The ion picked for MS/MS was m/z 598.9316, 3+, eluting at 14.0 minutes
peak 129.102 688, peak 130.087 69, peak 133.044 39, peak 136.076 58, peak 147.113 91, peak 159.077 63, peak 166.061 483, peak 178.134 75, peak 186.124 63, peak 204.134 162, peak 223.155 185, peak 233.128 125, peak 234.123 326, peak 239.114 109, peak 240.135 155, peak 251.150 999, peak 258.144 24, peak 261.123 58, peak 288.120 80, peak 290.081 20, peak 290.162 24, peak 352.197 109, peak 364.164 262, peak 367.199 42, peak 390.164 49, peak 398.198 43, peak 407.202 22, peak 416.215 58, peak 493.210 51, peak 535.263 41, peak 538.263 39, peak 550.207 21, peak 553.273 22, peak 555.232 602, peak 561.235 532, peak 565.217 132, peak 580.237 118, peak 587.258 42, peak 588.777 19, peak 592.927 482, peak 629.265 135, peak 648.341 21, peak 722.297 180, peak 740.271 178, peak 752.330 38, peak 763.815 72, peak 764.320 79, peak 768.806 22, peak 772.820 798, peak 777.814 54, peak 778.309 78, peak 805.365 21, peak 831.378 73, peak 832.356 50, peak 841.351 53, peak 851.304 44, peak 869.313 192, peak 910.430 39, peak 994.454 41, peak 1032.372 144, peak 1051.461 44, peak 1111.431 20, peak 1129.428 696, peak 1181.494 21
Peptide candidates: {"IHTGEKPYEC[Carbamidomethyl]SEC[Carbamidomethyl]GK": "95%"}
Formula: C74H115N21O27S2
Matched intensity: 77%
Bonds covered: 13 of 14
Marked peaks: y1-H2O at 129.102, y1-NH3 at 130.087, imm(C(cam)) at 133.044, imm(Y) at 136.076, y1 at 147.113, int TG at 159.077, y2-H2O at 186.124, y2 at 204.134, a2 at 223.155, int PY-CO at 233.128, int HT at 239.114, int EK-H2O at 240.135, b2 at 251.150, int EK at 258.144, int PY at 261.123, int TGE at 288.120, int EC[Carbamidomethyl] at 290.081, b3 at 352.197, y3 at 364.164, int PYE at 390.164, int TGEK at 416.215, y4 at 493.210, b5 at 538.263, y14+++ at 561.235, y9++ at 565.217, y5 at 580.237, precursor-H2O+++ at 592.927, y10++ at 629.265, b6-H2O at 648.341, y12++ at 722.297, y6 at 740.271, y13-H2O++ at 763.815, y13-H2O++ 13C at 764.320, y13++ at 772.820, y14++ at 841.351, y7-H2O at 851.304, y7 at 869.313, y8 at 1032.372, y9 at 1129.428

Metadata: Origin (species): Homo sapiens. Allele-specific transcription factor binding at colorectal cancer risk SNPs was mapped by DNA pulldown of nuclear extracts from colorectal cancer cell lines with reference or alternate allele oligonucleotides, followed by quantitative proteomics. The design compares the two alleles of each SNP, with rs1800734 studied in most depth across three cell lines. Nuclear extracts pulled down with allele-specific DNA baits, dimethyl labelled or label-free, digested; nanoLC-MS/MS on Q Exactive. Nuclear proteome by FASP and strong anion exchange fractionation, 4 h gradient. Conditions of this sample: strain: LoVo. Proteins were proteolysed with trypsin. Precursors were fragmented using HCD.